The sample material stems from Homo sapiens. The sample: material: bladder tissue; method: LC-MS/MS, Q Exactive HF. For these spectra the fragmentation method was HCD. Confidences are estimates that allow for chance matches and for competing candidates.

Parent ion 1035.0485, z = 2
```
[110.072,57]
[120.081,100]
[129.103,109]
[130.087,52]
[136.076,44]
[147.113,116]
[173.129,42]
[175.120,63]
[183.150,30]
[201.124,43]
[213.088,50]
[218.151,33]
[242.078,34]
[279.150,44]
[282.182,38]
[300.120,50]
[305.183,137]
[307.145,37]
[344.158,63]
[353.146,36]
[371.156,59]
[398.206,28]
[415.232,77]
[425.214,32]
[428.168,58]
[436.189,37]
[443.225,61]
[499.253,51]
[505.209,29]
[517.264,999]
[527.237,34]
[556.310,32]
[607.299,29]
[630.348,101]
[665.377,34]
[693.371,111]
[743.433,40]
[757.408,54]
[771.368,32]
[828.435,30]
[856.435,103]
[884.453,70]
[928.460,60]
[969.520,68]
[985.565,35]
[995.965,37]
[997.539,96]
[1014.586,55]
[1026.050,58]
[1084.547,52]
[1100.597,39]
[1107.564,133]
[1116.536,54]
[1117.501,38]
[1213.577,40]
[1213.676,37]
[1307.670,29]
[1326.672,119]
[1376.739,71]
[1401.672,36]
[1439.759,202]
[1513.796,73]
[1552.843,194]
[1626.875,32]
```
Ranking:
* ATNGVIHYIDELLIPDSAK	almost certain, 99%
Mods: none
Molecular formula: C93H149N23O30
Theoretical neutral mass: 2068.0841 Da
Protein match: Transforming growth factor-beta-induced protein ig-h3 (TGFBI, Q15582)
Residues: 359-377
Species: Homo sapiens
Observed mass: 2068.082 Da
Identified fragments: immonium H = 110.072, y1-H2O = 129.103, y1-NH3 = 130.087, immonium Y = 136.076, y1 = 147.113, y2-NH3 = 201.124, internal PD = 213.088, y2 = 218.151, internal PDS = 300.120, y3 = 305.183, b4 = 344.158, internal PDSA = 371.156, a5 = 415.232, b5-H2O = 425.214, b5 = 443.225, y5-H2O = 499.253, y5 = 517.264, b6 = 556.310, b11++ = 607.299, y6 = 630.348, a7 = 665.377, b7 = 693.371, y7 = 743.433, y13++ = 757.408, a8 = 828.435, b8 = 856.435, b9 = 969.520, y9 = 985.565, parent-H2O++ = 1026.050, b10 = 1084.547, y10 = 1100.597, y11 = 1213.676, b12 = 1326.672, y12 = 1376.739, b13 = 1439.759, y13 = 1513.796, b14 = 1552.843, y14 = 1626.875